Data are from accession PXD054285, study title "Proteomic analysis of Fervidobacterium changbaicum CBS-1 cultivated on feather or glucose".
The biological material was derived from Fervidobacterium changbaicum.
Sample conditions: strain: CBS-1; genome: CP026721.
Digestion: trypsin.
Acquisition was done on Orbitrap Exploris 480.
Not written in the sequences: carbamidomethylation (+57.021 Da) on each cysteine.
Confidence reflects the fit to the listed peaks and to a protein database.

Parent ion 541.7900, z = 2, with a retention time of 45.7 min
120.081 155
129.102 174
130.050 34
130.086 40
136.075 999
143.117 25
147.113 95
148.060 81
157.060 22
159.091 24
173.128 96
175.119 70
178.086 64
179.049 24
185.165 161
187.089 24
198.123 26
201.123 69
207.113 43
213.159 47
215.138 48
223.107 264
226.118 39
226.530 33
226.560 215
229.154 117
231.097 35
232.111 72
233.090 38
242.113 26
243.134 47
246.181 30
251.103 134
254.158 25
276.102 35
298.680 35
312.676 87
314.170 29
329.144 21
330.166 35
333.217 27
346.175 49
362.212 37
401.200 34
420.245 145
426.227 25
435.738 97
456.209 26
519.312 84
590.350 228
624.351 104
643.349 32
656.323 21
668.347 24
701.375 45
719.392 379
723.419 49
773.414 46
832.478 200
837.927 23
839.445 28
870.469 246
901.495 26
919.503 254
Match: YSIEAVSSVK (99%)
Modified residues: none
Chemical formula: C48H79N11O17
Mass error: -0.1 ppm
Intensity explained: 63%
Bond coverage: 9 of 9
Order taken from the database: none
Labelled peaks:
129.102 → y1-H2O
130.086 → y1-NH3
136.075 → imm. Y
147.113 → y1
173.128 → internal SI-CO
201.123 → internal SI
215.138 → internal IE-CO
223.107 → a2
229.154 → y2-NH3
233.090 → b2-H2O
243.134 → internal IE
246.181 → y2
251.103 → b2
314.170 → internal IEA
330.166 → internal SIE
333.217 → y3
346.175 → b3-H2O
401.200 → internal SIEA
420.245 → y4
519.312 → y5
590.350 → y6
701.375 → y7-H2O
719.392 → y7
832.478 → y8
901.495 → y9-H2O
919.503 → y9